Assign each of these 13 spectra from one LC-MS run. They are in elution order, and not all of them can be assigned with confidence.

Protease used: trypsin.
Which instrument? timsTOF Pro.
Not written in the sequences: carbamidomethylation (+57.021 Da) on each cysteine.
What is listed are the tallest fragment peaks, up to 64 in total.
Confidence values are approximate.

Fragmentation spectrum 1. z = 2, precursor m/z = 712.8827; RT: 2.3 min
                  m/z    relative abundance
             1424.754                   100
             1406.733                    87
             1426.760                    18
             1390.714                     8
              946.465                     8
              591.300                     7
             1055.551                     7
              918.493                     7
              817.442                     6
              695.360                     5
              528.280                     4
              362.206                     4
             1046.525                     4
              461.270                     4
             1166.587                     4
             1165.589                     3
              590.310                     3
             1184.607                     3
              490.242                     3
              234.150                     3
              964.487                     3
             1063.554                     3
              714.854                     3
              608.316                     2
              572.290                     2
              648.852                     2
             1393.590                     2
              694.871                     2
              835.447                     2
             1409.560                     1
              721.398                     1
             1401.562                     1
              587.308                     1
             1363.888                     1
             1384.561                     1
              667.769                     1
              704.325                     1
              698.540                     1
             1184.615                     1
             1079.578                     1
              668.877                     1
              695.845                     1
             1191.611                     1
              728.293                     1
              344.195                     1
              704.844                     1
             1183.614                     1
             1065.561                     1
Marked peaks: p = 1424.754, b8-H2O = 946.465, y9 = 1055.551, y8 = 918.493, y7 = 817.442, y9²⁺ = 528.280, y3 = 362.206, b9-NH3 = 1046.525, y4 = 461.270, y10-NH3 = 1166.587, y10-H2O = 1165.589, y5 = 590.310, b4-NH3 = 490.242, b8 = 964.487, b9 = 1063.554, b5 = 608.316, y11²⁺ = 648.852, b7 = 835.447, b6 = 721.398, b10-H2O²⁺ = 587.308, y10 13C = 1184.615, b10 = 1191.611, y3-H2O = 344.195, y10 = 1183.614
Proposed sequence: QLQHTLNEVQSK
How sure: secure

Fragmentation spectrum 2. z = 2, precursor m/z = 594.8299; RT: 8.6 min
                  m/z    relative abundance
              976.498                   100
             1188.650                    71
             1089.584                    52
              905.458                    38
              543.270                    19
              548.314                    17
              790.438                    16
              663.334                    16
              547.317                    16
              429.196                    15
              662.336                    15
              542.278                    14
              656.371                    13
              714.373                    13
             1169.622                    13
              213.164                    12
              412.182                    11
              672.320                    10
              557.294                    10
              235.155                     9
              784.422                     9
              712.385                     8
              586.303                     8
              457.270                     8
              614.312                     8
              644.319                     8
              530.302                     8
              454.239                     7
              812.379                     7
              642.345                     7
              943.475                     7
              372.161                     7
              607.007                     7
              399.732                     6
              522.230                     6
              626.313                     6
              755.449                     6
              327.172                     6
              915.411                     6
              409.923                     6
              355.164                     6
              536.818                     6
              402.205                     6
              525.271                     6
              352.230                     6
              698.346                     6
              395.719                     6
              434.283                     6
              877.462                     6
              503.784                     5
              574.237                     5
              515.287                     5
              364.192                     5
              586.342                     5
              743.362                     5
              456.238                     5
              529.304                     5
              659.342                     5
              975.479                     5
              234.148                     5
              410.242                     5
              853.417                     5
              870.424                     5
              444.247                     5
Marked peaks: y9 = 976.498, p = 1188.650, y10 = 1089.584, y8 = 905.458, y7 = 790.438, y5 = 547.317, y6 = 662.336, b2 = 213.164, p-NH3²⁺ = 586.303, y6-H2O = 644.319, b6 = 642.345, y7²⁺ = 395.719, y5-H2O = 529.304, y2 = 234.148
Proposed sequence: VLADKDLAESK
How sure: secure

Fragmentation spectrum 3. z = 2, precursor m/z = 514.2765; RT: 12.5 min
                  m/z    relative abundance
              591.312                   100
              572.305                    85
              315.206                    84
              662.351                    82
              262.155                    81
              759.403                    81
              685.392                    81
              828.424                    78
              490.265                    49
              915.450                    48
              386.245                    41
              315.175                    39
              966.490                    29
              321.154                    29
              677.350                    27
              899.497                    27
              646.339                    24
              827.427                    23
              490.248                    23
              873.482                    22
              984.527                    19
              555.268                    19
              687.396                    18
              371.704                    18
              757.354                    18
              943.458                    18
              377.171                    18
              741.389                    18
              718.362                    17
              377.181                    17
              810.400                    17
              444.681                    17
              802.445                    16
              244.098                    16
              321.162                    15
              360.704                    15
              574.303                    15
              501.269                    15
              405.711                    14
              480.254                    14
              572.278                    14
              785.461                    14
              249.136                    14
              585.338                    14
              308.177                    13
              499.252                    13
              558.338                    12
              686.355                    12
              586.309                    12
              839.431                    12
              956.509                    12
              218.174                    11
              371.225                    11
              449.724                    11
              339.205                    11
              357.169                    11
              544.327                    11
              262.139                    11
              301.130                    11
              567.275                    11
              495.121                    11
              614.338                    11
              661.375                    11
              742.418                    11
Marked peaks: y6 = 572.305, y3 = 315.206, y7 = 685.392, y4 = 386.245, y9 = 899.497, y6-NH3 = 555.268, b9 = 810.400, b3 = 244.098, y5 = 501.269, y10 = 956.509
Proposed sequence: AGDVLADAPAK
How sure: secure

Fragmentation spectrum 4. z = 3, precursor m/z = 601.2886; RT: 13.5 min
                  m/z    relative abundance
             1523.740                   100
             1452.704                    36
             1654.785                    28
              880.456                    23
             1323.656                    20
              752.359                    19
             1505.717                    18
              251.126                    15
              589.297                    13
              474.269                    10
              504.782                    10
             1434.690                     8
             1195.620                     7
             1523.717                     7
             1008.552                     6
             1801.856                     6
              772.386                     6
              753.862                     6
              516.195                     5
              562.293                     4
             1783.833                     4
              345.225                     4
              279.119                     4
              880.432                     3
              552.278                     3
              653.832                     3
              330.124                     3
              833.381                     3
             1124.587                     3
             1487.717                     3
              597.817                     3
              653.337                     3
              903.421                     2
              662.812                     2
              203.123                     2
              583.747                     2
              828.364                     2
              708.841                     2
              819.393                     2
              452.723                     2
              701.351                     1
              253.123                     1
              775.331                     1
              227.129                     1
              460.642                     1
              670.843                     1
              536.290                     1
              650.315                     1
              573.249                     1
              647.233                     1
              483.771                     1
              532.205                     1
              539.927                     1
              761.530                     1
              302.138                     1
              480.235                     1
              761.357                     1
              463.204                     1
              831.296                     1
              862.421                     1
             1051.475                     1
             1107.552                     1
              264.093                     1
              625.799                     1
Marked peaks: y13 = 1523.740, y12 = 1452.704, y14 = 1654.785, y7 = 880.456, y11 = 1323.656, y6 = 752.359, y13-H2O = 1505.717, y5 = 589.297, y4 = 474.269, y8²⁺ = 504.782, y12-H2O = 1434.690, y8 = 1008.552, p = 1801.856, y13-NH3²⁺ = 753.862, y9²⁺ = 562.293, y3 = 345.225, b2 = 279.119, y10²⁺ = 597.817
Proposed sequence: FMAEEADKKYDEVAR
How sure: secure

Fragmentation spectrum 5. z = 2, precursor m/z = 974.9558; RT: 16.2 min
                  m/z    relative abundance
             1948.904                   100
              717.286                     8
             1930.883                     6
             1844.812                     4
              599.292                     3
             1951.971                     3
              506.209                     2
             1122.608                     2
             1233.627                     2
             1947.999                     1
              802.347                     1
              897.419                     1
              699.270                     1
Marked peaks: p = 1948.904, y6 = 717.286, y16-NH3 = 1844.812, b5 = 599.292, b16²⁺ = 897.419, y6-H2O = 699.270
Proposed sequence: SLFHNPHTNALPDGYEH
How sure: uncertain

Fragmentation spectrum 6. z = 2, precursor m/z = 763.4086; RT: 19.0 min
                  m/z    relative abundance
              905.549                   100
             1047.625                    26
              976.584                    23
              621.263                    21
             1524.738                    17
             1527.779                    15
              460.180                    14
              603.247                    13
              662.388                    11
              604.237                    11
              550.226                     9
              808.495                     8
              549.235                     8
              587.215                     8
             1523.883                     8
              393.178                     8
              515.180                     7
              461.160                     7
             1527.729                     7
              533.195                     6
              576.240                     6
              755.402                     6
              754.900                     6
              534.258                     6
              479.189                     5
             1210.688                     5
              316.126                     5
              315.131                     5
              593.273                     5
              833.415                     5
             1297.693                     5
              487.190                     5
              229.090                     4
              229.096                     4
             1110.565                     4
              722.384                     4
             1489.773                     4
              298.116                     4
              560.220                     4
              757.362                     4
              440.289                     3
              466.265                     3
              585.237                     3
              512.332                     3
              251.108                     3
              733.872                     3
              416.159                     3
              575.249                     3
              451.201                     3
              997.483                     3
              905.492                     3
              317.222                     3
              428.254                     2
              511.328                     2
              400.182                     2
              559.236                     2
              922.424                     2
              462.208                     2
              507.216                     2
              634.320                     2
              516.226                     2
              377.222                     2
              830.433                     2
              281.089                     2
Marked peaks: y9 = 905.549, y11 = 1047.625, y10 = 976.584, b6 = 621.263, b6-H2O = 603.247, b6-NH3 = 604.237, b5 = 550.226, y8 = 808.495, int SYAA = 393.178, b5-NH3 = 533.195, p-NH3²⁺ 13C = 755.402, p-NH3²⁺ = 754.900, b4 = 479.189, y12 = 1210.688, b3 = 316.126, a6 = 593.273, b2 = 229.090, b3-H2O = 298.116, y4 = 440.289, int PPSLA = 466.265, b10-H2O = 997.483, y5 = 511.328
Proposed sequence: NNSYAAPPSLAPVPK
How sure: secure

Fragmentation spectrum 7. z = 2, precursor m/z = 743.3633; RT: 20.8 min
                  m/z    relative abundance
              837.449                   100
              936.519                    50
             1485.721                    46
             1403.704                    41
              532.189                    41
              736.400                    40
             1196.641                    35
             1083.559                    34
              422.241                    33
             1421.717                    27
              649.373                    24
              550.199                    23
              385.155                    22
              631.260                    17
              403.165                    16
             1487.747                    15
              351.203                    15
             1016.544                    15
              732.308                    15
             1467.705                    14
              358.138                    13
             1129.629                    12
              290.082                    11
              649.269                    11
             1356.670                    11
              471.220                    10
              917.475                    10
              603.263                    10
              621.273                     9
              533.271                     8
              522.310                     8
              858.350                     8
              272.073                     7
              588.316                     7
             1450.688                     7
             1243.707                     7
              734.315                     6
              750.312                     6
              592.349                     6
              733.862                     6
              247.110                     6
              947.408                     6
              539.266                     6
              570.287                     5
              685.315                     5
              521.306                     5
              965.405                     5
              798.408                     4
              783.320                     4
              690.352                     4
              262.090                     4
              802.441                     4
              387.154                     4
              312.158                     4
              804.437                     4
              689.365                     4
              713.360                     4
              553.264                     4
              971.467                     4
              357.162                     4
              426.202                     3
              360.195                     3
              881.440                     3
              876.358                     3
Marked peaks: y9 = 837.449, y10 = 936.519, p = 1485.721, b4-H2O = 532.189, y8 = 736.400, y12 = 1196.641, y11 = 1083.559, y4 = 422.241, y7 = 649.373, b4 = 550.199, b3-H2O = 385.155, b5-H2O = 631.260, b3 = 403.165, y3 = 351.203, b6-H2O = 732.308, b2 = 290.082, b5 = 649.269, y13 = 1356.670, a5 = 621.273, y11-H2O²⁺ = 533.271, b2-H2O = 272.073, b6 = 750.312, y6 = 592.349, int M[Oxidation]V = 247.110, b9-H2O = 947.408, y5 = 521.306, b9 = 965.405, a2 = 262.090, y8-NH3²⁺ = 360.195, b8-H2O = 876.358
Proposed sequence: ECIM[Oxidation]VTSGAVAFGK
How sure: secure

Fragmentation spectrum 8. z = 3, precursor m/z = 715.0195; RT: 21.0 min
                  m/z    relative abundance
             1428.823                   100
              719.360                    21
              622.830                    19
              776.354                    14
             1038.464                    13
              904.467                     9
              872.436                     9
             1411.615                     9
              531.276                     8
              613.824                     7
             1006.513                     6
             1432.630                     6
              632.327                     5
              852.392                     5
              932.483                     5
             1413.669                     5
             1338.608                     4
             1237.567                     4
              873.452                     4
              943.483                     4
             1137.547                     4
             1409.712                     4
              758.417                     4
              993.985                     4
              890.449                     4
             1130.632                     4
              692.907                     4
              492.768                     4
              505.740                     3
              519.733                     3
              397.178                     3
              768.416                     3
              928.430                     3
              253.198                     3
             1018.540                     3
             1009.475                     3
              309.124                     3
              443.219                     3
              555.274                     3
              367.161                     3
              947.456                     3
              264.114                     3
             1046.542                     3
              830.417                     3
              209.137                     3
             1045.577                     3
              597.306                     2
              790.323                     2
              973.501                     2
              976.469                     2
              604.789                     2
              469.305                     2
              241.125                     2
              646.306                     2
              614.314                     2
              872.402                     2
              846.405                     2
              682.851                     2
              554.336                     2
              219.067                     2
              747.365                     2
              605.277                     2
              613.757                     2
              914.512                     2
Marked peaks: y7 = 719.360, b10 = 1038.464, y5 = 531.276, y10 = 1006.513, y6 = 632.327, b9 = 852.392, b11 = 1137.547, y19²⁺ = 993.985, b10²⁺ = 519.733, y18-H2O²⁺ = 928.430, y6-H2O = 614.314, b17-H2O²⁺ = 846.405, y14²⁺ = 747.365
Proposed sequence: GVLEGGHSDWVTSVSTPTDAK
How sure: probable

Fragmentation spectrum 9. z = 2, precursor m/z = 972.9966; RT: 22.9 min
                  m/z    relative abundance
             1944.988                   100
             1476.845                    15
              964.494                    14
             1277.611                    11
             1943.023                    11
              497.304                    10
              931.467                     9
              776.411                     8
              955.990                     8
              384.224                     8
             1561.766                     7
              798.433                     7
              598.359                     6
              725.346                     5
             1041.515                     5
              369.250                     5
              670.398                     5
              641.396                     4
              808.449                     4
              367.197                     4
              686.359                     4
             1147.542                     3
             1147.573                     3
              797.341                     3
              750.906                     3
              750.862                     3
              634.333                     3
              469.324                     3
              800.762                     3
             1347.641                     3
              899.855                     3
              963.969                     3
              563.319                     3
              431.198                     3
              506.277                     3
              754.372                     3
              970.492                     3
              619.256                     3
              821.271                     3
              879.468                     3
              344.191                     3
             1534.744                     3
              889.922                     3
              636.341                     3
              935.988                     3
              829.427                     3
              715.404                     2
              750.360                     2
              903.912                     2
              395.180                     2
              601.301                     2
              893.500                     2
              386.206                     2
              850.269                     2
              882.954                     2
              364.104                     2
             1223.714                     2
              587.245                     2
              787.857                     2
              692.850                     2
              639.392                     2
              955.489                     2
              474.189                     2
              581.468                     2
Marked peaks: p = 1944.988, p-NH3²⁺ = 964.494, b5 = 497.304, y7 = 776.411, b4 = 384.224, y15 = 1561.766, b8 = 798.433, b6 = 598.359, b11 = 1041.515, int AAII = 369.250, b4-NH3 = 367.197, y11 = 1147.542, y5 = 634.333, y13 = 1347.641, y4 = 506.277, b10 = 970.492, y16-NH3²⁺ = 829.427
Proposed sequence: QAAIITAEGDAQAAQM[Oxidation]LAR
How sure: secure

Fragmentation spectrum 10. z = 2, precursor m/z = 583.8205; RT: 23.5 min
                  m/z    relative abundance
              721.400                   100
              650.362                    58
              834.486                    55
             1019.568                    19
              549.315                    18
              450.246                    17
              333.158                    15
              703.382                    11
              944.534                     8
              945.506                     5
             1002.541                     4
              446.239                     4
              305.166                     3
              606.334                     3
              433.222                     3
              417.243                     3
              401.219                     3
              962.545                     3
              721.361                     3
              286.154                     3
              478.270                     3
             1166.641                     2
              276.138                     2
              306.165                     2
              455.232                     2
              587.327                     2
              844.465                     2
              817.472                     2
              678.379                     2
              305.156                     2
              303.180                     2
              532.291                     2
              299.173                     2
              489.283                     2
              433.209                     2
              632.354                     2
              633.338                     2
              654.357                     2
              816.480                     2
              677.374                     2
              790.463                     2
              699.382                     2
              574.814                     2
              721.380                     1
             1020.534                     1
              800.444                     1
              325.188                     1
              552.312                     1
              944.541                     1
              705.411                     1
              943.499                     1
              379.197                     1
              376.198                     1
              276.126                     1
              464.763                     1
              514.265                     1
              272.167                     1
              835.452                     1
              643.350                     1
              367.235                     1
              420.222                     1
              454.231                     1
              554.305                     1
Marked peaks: y6 = 721.400, y5 = 650.362, y7 = 834.486, y9 = 1019.568, y4 = 549.315, y3 = 450.246, b3 = 333.158, y6-H2O = 703.382, y8-H2O = 944.534, y8-NH3 = 945.506, y9-NH3 = 1002.541, b4 = 446.239, y3-NH3 = 433.222, y8 = 962.545, y2-NH3 = 286.154, p = 1166.641, y2 = 303.180, y4-NH3 = 532.291, int GQL = 299.173, y5-H2O = 632.354, y5-NH3 = 633.338, y7-H2O = 816.480, b7-H2O = 699.382, p-H2O²⁺ = 574.814
Proposed sequence: FGQLATVFQR
How sure: secure

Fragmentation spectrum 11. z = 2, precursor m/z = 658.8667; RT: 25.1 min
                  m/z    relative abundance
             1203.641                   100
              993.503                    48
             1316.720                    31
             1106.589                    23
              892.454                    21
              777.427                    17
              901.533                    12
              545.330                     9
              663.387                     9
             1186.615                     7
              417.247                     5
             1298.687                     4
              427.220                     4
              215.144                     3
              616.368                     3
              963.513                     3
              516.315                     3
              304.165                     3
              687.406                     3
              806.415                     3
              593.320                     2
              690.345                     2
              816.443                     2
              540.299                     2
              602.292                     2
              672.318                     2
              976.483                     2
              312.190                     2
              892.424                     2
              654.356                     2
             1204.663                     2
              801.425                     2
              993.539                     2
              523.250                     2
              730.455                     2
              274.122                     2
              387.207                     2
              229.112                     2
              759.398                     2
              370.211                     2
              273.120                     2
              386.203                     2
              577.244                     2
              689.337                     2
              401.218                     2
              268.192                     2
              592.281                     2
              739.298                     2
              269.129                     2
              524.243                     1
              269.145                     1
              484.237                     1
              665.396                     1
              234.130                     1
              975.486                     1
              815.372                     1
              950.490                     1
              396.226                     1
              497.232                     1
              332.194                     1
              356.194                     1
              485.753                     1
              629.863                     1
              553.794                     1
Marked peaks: y10 = 1203.641, y8 = 993.503, p = 1316.720, y9 = 1106.589, y7 = 892.454, y6 = 777.427, y5 = 663.387, y10-NH3 = 1186.615, y3 = 417.247, int PITD = 427.220, y4 = 516.315, y2 = 304.165, y10-H2O²⁺ = 593.320, b5 = 540.299, y8-NH3 = 976.483, int PIT = 312.190, b6 = 654.356, b7 = 801.425, y8-H2O = 975.486, y5²⁺ = 332.194, y9²⁺ = 553.794
Proposed sequence: IPITDNFVIER
How sure: secure

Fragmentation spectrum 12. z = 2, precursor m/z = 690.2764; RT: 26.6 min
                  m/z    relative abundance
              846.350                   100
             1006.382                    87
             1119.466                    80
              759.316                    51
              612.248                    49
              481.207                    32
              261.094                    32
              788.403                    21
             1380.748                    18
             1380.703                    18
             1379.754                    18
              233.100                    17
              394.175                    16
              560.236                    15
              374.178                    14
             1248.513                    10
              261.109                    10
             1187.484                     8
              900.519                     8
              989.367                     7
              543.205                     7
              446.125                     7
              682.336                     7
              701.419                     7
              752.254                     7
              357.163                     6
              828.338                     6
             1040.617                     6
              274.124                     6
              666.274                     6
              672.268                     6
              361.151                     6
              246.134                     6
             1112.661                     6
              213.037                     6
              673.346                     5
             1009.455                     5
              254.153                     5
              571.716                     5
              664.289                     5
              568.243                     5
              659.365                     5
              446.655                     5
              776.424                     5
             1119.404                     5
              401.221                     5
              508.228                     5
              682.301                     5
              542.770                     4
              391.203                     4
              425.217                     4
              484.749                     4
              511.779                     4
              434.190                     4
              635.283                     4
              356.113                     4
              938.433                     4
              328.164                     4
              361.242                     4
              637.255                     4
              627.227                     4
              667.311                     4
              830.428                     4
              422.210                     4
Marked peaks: y7 = 846.350, y8 = 1006.382, y9 = 1119.466, y6 = 759.316, y5 = 612.248, y4 = 481.207, b2 = 261.094, y3 = 394.175, y9²⁺ = 560.236, b3 = 374.178, y10 = 1248.513, y7-H2O = 828.338, int LC = 274.124
Proposed sequence: MELCSFMSCSK
How sure: secure

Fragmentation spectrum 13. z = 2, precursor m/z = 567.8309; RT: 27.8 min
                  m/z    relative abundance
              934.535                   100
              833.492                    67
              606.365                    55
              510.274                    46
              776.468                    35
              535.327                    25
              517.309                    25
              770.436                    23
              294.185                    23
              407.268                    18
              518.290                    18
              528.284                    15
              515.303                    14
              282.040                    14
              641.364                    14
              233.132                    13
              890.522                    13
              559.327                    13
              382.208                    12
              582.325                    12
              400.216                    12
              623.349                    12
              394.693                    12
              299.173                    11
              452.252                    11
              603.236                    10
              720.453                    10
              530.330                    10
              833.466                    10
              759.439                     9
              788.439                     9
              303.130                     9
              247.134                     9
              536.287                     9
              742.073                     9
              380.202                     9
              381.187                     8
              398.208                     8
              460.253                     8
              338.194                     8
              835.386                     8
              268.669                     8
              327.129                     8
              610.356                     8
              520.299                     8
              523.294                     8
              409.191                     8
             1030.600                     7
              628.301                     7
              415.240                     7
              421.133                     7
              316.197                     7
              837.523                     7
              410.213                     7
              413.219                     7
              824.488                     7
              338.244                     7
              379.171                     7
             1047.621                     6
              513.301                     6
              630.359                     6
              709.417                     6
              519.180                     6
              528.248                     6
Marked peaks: y9 = 934.535, y8 = 833.492, y5 = 606.365, y7 = 776.468, y4 = 535.327, y2 = 294.185, y3 = 407.268, p-NH3²⁺ = 559.327, b7-H2O = 582.325, int GGIA = 299.173, y7-NH3 = 759.439, b5-H2O = 398.208, y10-NH3 = 1030.600, y10 = 1047.621
Proposed sequence: SLTGGIAQLFK
How sure: secure